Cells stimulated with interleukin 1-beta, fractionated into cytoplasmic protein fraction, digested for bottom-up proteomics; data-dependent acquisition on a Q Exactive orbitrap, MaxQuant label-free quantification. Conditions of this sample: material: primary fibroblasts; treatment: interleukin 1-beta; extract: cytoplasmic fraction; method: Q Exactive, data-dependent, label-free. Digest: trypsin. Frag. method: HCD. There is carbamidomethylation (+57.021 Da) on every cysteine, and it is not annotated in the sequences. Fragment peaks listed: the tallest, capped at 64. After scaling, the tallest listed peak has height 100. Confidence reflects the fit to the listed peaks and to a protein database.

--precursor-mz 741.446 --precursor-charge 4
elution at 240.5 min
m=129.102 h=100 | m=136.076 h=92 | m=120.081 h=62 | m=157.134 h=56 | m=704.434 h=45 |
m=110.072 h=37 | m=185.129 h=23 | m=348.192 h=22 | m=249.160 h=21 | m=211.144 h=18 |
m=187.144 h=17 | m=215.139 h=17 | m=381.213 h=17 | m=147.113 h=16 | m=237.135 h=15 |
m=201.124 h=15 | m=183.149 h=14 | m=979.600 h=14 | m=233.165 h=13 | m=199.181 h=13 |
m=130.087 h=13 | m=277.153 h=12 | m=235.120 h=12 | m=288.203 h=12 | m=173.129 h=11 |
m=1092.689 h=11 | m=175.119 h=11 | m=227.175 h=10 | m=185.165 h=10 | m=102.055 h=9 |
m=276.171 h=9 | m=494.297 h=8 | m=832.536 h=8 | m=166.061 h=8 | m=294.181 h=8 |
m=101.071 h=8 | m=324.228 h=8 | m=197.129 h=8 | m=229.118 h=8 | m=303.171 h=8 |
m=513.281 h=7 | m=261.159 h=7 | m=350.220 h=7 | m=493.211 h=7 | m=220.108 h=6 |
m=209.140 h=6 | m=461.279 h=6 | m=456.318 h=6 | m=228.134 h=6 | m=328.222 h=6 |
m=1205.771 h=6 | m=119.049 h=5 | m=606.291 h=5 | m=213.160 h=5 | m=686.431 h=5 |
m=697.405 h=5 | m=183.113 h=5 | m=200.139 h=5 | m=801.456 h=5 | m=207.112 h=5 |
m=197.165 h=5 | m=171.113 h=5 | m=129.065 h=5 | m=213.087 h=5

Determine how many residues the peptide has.
The peptide has 25 residues.

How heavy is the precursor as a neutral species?
2961.755 Da, the result of (m/z minus 1.00728) times 4.

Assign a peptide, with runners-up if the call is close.
#1 ALYIVHPTM(+15.99)FIKTLLILFKPLISFK - 99%

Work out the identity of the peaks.
- Imm-H, 110.07
- Imm-F, 120.08
- y1-H2O, 129.10
- y1-NH3, 130.09
- Imm-Y, 136.08
- y1, 147.11
- a2, 157.13
- int(IS-CO), 173.13
- int(IS-H2O), 183.11
- int(PL-CO), 183.15
- b2, 185.13
- int(IV-CO), 185.17
- int(TL-CO), 187.14
- int(TL-H2O), 197.13
- int(LL-CO), 199.18
- int(IS), 201.12
- int(VH-CO), 209.14
- int(PL), 211.14
- int(IV), 213.16
- int(TL), 215.14
- int(LL), 227.18
- int(FI-CO), 233.17
- int(HP), 235.12
- int(VH), 237.14
- int(FI), 261.16
- y2-H2O, 276.17
- y2-NH3, 277.15
- y2, 294.18
- int(PLI), 324.23
- int(TLL), 328.22
- b3, 348.19
- int(IVH), 350.22
- y3, 381.21
- int(IKTL), 456.32
- b4, 461.28
- int(PTM(+15.99)F), 493.21
- y4, 494.30
- int(YIVH), 513.28
- y6-H2O, 686.43
- b6, 697.41
- y6, 704.43
- y7, 832.54
- y8, 979.60
- y9, 1092.69
- y10, 1205.77

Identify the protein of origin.
Rho GTPase-activating protein 1 (ARHGAP1, Q07960), residues 157 to 181.

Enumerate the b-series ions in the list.
b2, b3, b4 and b6.

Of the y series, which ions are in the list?
y1, y2, y3, y4, y6, y7, y8, y9 and y10.